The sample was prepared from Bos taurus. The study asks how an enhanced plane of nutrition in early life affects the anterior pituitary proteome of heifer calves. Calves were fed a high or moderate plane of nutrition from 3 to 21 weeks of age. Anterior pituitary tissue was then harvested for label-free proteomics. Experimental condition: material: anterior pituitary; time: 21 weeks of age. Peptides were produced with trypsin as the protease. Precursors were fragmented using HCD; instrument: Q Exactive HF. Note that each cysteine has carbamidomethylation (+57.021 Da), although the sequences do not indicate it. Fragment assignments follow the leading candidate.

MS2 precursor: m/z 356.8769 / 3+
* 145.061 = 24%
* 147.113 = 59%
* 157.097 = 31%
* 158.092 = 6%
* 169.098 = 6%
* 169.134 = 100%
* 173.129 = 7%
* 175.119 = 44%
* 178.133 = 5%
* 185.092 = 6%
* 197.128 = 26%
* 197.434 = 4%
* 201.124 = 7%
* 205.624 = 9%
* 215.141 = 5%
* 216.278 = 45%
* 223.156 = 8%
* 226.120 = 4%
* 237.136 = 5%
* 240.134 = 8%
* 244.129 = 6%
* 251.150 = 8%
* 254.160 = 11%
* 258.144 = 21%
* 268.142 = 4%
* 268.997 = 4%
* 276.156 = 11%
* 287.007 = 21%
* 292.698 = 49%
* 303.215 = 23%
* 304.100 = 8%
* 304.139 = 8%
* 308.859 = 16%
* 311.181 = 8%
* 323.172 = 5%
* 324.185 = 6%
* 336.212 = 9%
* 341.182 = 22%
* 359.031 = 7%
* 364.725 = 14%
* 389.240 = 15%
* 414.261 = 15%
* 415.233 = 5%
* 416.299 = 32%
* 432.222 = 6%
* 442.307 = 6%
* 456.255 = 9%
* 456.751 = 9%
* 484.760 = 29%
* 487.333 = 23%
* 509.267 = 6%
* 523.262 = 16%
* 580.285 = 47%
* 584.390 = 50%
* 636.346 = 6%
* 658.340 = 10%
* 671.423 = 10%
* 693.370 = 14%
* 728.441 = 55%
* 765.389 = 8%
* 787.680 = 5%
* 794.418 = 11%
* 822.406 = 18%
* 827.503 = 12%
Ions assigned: 175.119 -> y1+, 303.215 -> y2+, 416.299 -> y3+, 487.333 -> y4+, 584.390 -> y5+, 292.698 -> y5++, 671.423 -> y6+, 336.212 -> y6++, 728.441 -> y7+, 364.725 -> y7++, 827.503 -> y8+, 414.261 -> y8++, 308.859 -> y9+++, 145.061 -> b2+, 341.182 -> b4+, 158.092 -> y1-NH3+, 323.172 -> b4-H2O+, 226.120 -> internal VGS-H2O, 244.129 -> internal VGS
Best candidate: GSPVGSPALKR - 99%
Modifications: none | Theoretical neutral mass: 1067.6087 Da | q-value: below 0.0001 | Source protein: FRAS1-related extracellular matrix protein 2 (FREM2, F1MFH3) | Residues: 290-300